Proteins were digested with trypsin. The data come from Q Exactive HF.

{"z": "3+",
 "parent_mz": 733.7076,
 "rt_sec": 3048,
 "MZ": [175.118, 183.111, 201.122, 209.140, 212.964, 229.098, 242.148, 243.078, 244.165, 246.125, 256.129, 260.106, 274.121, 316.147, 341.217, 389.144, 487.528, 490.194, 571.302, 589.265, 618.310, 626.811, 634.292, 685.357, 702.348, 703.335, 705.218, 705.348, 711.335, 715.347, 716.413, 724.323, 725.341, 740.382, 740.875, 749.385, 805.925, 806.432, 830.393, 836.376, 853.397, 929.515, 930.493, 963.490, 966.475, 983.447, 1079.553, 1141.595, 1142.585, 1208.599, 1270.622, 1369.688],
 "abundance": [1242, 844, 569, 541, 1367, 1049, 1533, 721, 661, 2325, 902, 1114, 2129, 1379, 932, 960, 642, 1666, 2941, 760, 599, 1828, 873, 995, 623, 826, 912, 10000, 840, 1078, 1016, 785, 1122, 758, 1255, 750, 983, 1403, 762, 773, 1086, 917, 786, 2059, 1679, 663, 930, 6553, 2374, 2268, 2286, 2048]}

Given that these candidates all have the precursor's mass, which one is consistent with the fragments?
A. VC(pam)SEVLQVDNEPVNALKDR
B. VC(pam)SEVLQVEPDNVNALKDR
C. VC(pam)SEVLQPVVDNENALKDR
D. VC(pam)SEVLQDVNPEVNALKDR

Answer: B
Matched b and y ions by option: 13 for A, 15 for B, 12 for C and 12 for D.

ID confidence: secure
Peaks accounted for: 1141.595 [y10] | 571.302 [y10^2] | 246.125 [a2] | 274.121 [b2] | 963.490 [y17^2] | 1369.688 [y12] | 626.811 [y11-18^2] | 490.194 [b4] | 242.148 [LQ internal] | 806.432 [y14^2 iso1] | 316.147 [SEV internal] | 740.875 [y13-17^2] | 175.118 [y1] | 716.413 [y6] | 685.357 [y12^2] | 805.925 [y14^2] | 341.217 [VLQ internal] | 929.515 [y8] | 830.393 [b7] | 589.265 [b5] | 740.382 [y13-18^2] | 749.385 [y13^2] | 702.348 [b6]